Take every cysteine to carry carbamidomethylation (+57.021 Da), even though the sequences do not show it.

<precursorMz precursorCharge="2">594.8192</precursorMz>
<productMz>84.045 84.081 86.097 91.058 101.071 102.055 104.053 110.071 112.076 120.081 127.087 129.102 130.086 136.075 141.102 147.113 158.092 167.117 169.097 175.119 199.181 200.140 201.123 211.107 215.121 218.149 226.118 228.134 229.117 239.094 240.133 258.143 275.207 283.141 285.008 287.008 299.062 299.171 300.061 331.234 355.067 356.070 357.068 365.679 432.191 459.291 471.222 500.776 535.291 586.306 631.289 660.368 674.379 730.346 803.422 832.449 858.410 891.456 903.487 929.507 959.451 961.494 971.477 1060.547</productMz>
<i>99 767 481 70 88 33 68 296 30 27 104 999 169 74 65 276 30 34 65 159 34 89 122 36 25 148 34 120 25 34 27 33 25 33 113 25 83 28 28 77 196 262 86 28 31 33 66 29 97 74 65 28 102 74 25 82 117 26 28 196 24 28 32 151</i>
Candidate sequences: {"KMGDQAVQLAK": 0.90}
Cleavages seen: 8 of 10; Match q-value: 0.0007; From protein: Propionyl-CoA carboxylase alpha chain, mitochondrial (DPMN_138067, A0A9D4JEA1); Observed mass: 1187.624 Da; Order not fixed by the main ion series: G3-D4, Q5-A6
What each peak is:
- y(1) +K, 147.113
- y(2) +A, 218.149
- y(3) +L, 331.234
- y(4) +Q, 459.291
- y(9), 929.507
- y(10) +M, 1060.547
- b(4), 432.191
- b(6) +QA, 631.289
- b(7) +V, 730.346
- b(7)++, 365.679
- b(8) +Q, 858.410
- y(1)-H2O, 129.102
- y(1)-NH3, 130.086
- y(2)-H2O, 200.140
- y(2)-NH3, 201.123
- parent-NH3++, 586.306
- int. QAV, 299.171
- imm. Q-NH3, 84.045
- imm. K-NH3, 84.081
- imm. L/I, 86.097
- imm. Q, 101.071
- imm. M, 104.053

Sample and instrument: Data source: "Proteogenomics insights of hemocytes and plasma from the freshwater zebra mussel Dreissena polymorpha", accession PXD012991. Sample: Dreissena polymorpha. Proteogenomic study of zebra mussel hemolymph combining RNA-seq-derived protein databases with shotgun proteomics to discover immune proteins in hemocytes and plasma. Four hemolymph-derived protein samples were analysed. Cleaved with trypsin. The spectra were recorded on Q Exactive.